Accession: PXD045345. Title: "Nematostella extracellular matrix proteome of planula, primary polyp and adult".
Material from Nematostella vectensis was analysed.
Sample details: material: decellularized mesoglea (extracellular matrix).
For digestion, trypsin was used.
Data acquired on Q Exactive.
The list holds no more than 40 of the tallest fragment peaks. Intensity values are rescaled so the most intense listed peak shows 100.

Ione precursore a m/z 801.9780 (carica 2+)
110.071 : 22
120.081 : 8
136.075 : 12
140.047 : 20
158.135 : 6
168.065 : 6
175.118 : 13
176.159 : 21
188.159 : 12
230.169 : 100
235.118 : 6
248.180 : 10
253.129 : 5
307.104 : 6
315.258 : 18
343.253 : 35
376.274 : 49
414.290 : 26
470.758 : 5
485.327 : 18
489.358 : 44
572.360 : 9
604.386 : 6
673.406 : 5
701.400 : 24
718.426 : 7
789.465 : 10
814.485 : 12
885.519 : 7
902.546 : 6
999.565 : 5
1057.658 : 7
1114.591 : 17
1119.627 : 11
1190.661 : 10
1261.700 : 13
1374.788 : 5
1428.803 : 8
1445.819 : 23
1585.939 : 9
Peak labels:
m/z 230.169: cleaved tag
m/z 315.258: a1
m/z 343.253: b1
m/z 376.274: y1
m/z 414.290: b2
m/z 485.327: b3
m/z 489.358: y2
m/z 572.360: b4
m/z 604.386: y3
m/z 673.406: a5
m/z 701.400: b5
m/z 718.426: y4
m/z 789.465: y5
m/z 814.485: b6
m/z 885.519: b7
m/z 902.546: y6
m/z 999.565: b8
m/z 1114.591: b9
Interpretation: (+229.16)-LAASELANDIK(+229.16) - very high
PTMs: a TMT 6/10/11-plex tag on the N-terminus and a TMT 6/10/11-plex tag on K11
Elemental formula: C65[13C]8H125N15[15N]2O22
Calculated mass: 1601.9394 Da
Intensity explained: 63%
Source protein: HP domain-containing protein (NEMVEDRAFT_v1g203827, A7RY13)
Taxon: Nematostella vectensis
Order taken from the database: none